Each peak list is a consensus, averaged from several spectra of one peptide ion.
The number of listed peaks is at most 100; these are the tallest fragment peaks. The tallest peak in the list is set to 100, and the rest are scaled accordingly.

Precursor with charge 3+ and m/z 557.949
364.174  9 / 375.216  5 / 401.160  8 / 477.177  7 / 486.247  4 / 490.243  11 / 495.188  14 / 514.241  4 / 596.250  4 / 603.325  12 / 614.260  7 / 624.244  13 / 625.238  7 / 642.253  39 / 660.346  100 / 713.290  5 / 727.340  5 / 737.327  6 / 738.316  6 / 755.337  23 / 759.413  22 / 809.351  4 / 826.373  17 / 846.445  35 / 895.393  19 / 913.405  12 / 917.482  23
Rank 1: ENHNFLASVGLDDLK
Assignment confidence: 99%
Molecular formula: C73H114N20O25 | Calculated monoisotopic mass: 1670.8264 Da | Explained intensity: 94% | Backbone bonds with an ion: 9 of 14 | Stretches of unproven order: E1-N4, D13-K15
Peak identities: 660.346 [y6]; 642.253 [b5]; 846.445 [y8]; 755.337 [b6]; 917.482 [y9]; 759.413 [y7]; 895.393 [b8-H2O]; 826.373 [b7]; 495.188 [b4]; 624.244 [b5-H2O]; 603.325 [y5]; 913.405 [b8]; 490.243 [y4]; 401.160 [GLDD internal]; 614.260 [a5]; 477.177 [b4-H2O]; 625.238 [b5-H2O M+1]; 738.316 [b6-NH3]; 737.327 [b6-H2O]; 375.216 [y3]; 727.340 [a6]; 809.351 [b7-NH3]

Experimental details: Species sampled: Zea mays. The fragments were produced by CID.